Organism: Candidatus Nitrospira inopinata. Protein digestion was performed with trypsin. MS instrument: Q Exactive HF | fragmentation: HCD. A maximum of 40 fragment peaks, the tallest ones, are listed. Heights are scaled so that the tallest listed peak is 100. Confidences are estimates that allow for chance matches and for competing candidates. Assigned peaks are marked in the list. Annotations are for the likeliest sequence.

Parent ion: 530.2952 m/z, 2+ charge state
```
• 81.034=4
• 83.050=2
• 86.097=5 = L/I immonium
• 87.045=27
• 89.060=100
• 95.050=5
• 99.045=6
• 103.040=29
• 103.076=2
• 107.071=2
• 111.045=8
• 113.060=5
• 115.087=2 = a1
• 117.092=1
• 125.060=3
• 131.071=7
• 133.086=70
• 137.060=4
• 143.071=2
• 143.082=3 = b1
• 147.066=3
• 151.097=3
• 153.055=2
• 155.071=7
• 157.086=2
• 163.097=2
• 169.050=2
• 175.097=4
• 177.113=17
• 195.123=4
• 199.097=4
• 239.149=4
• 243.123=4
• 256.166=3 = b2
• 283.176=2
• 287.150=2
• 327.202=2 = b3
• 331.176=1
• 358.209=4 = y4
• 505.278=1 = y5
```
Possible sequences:
  [Carbamyl]-VLAIDFPGGK - 0.35
Neutral mass: 1058.576 Da